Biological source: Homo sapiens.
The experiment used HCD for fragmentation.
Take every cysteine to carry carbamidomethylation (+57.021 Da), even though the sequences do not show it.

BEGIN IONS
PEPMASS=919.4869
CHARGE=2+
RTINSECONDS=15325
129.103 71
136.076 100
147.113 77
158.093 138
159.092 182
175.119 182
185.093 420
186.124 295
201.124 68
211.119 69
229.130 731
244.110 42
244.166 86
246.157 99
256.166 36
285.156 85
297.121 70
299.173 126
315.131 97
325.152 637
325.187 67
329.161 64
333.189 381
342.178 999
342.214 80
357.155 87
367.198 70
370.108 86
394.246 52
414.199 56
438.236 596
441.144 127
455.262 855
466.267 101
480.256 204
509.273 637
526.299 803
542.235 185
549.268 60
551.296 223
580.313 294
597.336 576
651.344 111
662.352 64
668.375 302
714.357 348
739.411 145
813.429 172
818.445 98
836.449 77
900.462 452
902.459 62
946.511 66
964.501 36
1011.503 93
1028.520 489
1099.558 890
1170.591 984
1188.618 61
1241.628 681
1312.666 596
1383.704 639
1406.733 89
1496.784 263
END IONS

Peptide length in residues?
18 amino acid residues.

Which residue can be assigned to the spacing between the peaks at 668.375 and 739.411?
The separation is 71.036, consistent with alanine (A) at residue mass 71.037.

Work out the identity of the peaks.
175.12	y1
246.16	y2
333.19	y3
480.26	y4
551.30	y5
714.36	y6
813.43	y7
900.46	y8
1028.52	y9
1099.56	y10
1170.59	y11
1241.63	y12
1312.67	y13
1383.70	y14
668.38	b7
739.41	b8
158.09	y1-NH3
229.13	y2-NH3
1011.50	y9-NH3
580.31	b6-NH3
256.17	int. LAA
285.16	int. AAAA
342.18	int. AAAQ
136.08	Imm-Y

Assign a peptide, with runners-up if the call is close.
[Carbamyl]-RLAAAAAAAQSVYAFSAR - near certain

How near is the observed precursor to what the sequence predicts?
Theoretical m/z = 919.4870, thus error = -0.1 ppm.